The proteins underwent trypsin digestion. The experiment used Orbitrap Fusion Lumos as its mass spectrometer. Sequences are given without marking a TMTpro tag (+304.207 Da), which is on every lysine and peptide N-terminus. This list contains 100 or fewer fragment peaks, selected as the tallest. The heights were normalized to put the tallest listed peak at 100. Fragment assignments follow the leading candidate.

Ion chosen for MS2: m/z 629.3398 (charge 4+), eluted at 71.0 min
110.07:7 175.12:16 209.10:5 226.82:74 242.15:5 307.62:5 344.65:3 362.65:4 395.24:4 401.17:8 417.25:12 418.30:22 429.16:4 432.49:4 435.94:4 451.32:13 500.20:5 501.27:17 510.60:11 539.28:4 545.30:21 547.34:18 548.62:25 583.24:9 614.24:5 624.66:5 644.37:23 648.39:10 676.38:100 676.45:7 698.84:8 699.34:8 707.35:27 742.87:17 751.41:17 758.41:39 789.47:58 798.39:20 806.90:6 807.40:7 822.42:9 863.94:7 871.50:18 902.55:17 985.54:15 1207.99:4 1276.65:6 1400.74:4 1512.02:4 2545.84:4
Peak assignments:
y1: 175.12
y3: 417.25
y4: 545.30
y5: 644.37
y6: 758.41
y7: 871.50
y8: 985.54
y11: 1276.65
y12^2: 707.35
y13^2: 742.87
y14^2: 806.90
b1: 418.30
b2: 547.34
b3: 676.38
b4: 789.47
b5: 902.55
b11^3: 510.60
b12^2: 822.42
b12^3: 548.62
y12-NH3^2: 698.84
y14-NH3^2: 798.39
a3: 648.39
internal-AH: 209.10
internal-IQ: 242.15
internal-HD[Dehydrated]GH: 429.16
Imm-H: 110.07
y12-NH3^2+i: 699.34
y14^2+i: 807.40
Proposed sequence: LEEIIQAHD[Dehydrated]GHNLNVQLER (prob. 0.85)
Modified residues: dehydration on D9
Chemical formula: C103[13C]7H177N31[15N]2O34
Backbone bonds with an ion: 15 of 18
Order not shown by the fragments: D9-H11, L17-E18